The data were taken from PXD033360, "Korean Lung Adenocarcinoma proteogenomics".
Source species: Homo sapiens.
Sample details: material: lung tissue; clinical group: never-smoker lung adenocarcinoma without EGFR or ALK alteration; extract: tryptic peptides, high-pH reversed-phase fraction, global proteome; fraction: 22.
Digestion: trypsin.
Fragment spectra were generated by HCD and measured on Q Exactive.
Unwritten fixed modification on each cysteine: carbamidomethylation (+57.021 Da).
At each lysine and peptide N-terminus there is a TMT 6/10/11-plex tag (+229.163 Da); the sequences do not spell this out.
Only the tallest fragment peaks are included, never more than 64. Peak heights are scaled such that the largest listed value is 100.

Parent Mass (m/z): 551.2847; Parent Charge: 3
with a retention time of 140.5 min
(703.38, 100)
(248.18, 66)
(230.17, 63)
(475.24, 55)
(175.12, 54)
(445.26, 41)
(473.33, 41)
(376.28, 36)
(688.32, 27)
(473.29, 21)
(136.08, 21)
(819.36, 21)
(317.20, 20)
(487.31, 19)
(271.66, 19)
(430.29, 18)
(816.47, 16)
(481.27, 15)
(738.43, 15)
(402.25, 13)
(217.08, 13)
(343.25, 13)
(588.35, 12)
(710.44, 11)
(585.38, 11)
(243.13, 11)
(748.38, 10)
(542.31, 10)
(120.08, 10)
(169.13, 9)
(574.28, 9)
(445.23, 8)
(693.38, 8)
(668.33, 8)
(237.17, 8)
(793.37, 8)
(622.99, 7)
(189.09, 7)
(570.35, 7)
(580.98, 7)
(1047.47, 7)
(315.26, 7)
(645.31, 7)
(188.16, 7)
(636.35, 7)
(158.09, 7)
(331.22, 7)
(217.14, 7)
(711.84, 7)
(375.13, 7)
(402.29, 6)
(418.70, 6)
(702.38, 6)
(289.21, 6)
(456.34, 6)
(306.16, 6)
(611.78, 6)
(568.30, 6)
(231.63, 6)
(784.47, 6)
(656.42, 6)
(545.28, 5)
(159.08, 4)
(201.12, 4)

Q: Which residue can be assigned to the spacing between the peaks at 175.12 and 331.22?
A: With a residue mass of 156.10, arginine (R) matches the gap of 156.10.

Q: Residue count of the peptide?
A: 12 residues in total.

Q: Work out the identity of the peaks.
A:
158.09	y1-NH3
159.08	internal GT
175.12	y1
189.09	internal TD-CO
217.08	internal TD
230.17	tag ion
231.63	y3^2+
289.21	a1
317.20	b1
331.22	y2
375.13	internal MNE
402.29	a2
418.70	y6^2+
430.29	b2
445.23	y3-NH3
475.24	y7^2+
487.31	b3
545.28	p-H2O^3+
570.35	b4-H2O
574.28	y4-NH3
588.35	b4
611.78	y10^2+
668.33	y11^2+
688.32	y5-NH3
703.38	b5
816.47	b6
819.36	y6-NH3
1047.47	y8-NH3

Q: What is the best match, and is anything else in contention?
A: {"SLGTDLMNEMRR": "99%"}

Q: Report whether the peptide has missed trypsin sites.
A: Missed after R11; count 1.

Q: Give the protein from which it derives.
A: Integrin beta-1 (ITGB1, P05556), residues 164 to 175.